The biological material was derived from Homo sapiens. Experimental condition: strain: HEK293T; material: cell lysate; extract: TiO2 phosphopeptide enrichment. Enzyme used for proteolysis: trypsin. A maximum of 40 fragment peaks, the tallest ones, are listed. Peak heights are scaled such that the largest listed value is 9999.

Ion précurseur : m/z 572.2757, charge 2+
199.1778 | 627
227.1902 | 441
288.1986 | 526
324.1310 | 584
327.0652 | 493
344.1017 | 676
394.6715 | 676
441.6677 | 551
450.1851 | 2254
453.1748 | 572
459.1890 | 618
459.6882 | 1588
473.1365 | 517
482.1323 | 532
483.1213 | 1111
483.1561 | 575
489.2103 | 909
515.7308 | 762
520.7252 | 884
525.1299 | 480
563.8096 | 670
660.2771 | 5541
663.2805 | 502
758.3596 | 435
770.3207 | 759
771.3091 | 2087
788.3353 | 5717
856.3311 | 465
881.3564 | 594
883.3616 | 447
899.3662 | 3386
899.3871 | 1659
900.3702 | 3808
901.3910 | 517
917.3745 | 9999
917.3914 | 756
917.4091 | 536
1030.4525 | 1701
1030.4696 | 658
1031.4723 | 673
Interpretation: LIEQY(+79.97)ELR - 99%
Mods: phosphorylation on Y5
Calculated monoisotopic mass: 1142.5373 Da
Bond coverage: 5 of 7
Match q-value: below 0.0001
Source protein: Alpha-taxilin (TXLNA, P40222)
Location: 312-319
Organism: Homo sapiens
Measured neutral mass: 1142.537 Da
Annotated peaks: 199.1778: a2; 288.1986: y2; 394.6715: y5 2+; 450.1851: y6-H2O 2+; 459.1890: y6 2+; 515.7308: y7 2+; 660.2771: y4; 770.3207: y5-H2O; 771.3091: y5-NH3; 788.3353: y5; 899.3662: y6-H2O; 900.3702: y6-H2O M+1; 917.3745: y6; 1030.4525: y7